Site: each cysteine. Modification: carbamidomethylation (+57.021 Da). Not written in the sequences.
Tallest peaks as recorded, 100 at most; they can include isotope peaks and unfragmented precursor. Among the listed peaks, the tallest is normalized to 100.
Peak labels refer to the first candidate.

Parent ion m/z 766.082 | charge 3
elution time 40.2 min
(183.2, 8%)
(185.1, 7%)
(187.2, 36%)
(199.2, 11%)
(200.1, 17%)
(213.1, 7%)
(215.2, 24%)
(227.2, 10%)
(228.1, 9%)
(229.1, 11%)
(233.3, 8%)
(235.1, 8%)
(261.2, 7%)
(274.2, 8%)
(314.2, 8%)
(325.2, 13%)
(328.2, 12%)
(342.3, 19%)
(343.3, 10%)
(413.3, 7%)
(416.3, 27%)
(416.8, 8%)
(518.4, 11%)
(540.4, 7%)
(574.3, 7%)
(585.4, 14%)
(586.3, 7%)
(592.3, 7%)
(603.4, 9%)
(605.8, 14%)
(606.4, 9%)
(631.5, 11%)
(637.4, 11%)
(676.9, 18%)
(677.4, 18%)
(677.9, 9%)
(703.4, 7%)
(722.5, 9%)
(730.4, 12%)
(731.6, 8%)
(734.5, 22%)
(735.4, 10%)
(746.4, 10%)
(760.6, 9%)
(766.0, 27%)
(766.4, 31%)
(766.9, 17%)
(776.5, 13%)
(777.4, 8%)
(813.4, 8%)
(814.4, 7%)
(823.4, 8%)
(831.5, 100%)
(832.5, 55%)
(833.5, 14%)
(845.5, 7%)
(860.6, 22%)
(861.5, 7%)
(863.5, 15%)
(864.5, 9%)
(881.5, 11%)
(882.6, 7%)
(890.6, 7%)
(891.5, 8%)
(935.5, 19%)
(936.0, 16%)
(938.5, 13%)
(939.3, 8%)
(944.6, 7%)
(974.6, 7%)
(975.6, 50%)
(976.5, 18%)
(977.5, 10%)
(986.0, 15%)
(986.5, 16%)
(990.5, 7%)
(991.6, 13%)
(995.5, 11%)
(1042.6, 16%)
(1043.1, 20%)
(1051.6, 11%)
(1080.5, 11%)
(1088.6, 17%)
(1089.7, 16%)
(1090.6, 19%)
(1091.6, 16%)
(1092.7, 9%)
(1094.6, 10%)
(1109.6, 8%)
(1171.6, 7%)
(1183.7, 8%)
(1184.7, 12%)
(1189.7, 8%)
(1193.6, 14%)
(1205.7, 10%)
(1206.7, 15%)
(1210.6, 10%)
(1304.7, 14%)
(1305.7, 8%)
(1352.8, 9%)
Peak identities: y4 at 540.4, y5 at 637.4, y6 at 734.5, y7 at 831.5, y7 2+ at 416.3, y8 at 944.6, b2 at 227.2, b5 at 606.4, b8 at 881.5, b12 at 1352.8, b12 2+ at 676.9, y7-H2O at 813.4, b7-H2O at 776.5, b8-H2O at 863.5, a2 at 199.2, y10 2+ or b11 2+ at 603.4, y10 or b11 at 1205.7, y6 M+1 at 735.4, b7-H2O M+1 at 777.4, y7 M+1 at 832.5, b8-H2O M+1 at 864.5, b8 M+1 at 882.6
Candidate sequences:
  ILHELTSSPLNFIPPPEYTK [99%]
Molecular formula: C108H166N24O31; Theoretical neutral mass: 2295.2151 Da; Protein match: NAD-dependent epimerase/dehydratase (Nmar_0122, A9A161); Position in protein: 254-273; Protein's organism: Nitrosopumilus maritimus; Neutral mass: 2295.224 Da; Residues the ladder does not order: H3-L5, T6-S8, P9-F12, E17-K20

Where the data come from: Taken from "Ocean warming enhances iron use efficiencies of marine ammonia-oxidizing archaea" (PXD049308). Sample origin: Nitrosopumilus maritimus SCM1. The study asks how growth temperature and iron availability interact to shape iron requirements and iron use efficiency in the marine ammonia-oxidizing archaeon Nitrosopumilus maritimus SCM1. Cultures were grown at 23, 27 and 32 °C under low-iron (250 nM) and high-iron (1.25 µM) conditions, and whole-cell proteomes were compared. The sample: strain: SCM1; material: whole cells; medium: trace metal clean medium with 1 mM ammonia. Digested with trypsin. Instrument | Orbitrap Fusion. Expect fragment mass errors of up to 0.5 m/z.